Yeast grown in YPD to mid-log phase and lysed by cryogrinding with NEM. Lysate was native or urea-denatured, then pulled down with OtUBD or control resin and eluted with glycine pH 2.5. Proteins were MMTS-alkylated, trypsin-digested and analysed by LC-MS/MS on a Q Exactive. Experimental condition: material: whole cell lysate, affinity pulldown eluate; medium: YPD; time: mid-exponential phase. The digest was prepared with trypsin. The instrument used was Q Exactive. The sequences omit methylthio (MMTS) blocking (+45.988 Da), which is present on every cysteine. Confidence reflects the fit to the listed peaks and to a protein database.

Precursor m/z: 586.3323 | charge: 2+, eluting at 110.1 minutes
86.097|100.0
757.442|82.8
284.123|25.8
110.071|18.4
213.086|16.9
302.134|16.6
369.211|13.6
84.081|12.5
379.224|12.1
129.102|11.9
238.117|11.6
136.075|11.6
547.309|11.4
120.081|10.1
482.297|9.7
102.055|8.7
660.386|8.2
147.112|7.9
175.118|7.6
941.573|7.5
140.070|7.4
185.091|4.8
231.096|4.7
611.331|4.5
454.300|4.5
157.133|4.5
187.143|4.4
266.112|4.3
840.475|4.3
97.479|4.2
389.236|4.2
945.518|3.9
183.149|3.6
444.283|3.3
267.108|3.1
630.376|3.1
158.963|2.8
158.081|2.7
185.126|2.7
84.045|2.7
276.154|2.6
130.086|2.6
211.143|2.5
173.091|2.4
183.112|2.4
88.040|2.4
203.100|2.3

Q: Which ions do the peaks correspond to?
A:
147.11: y_1 +K
276.15: y_2 +E
389.24: y_3 +L
547.31: y_5 +SA
660.39: y_6 +L
757.44: y_7 +P
379.22: y_7 2+
941.57: y_9 +AL
231.10: b_2 +ET
302.13: b_3 +A
129.10: y_1-H2O
130.09: y_1-NH3
213.09: b_2-H2O
284.12: b_3-H2O
102.06: a_1
203.10: a_2
157.13: int(AL-CO)
173.09: int(TA)
183.15: int(LP-CO)
185.13: int(AL)
211.14: int(LP)
369.21: int(PLSA)
482.30: int(PLSAL)
84.05: Imm-E-H2O
84.08: Imm-K-NH3
86.10: Imm-L/I

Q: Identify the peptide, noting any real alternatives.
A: ETALPLSALEK
Match confidence: confident, 99%

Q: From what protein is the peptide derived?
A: Uncharacterized protein YGR117C (YGR117C, P53270), residues 34 to 44.

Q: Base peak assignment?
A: Assignment for m/z 86.097: Imm-L/I, i.e. the immonium ion of leucine or isoleucine.

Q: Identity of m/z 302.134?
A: The signal at m/z 302.134 is annotated b_3: the first 3 residues (ETA), charge 1+.